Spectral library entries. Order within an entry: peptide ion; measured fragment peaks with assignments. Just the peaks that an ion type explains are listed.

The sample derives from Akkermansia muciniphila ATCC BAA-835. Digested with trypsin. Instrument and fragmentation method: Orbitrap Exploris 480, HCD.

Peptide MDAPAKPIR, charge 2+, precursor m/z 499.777
104.053 23 imm(M)
141.102 8 int AP-CO
169.097 9 int AP
175.119 28 y1
219.080 11 a2
247.075 57 b2
318.112 19 b3
341.224 98 y6++
376.742 64 y7++
385.256 34 y3
434.255 16 y8++
490.772 12 p-H2O++
513.351 19 y4
584.388 32 y5
681.440 100 y6
752.477 26 y7
867.506 30 y8
How sure: confident, 99%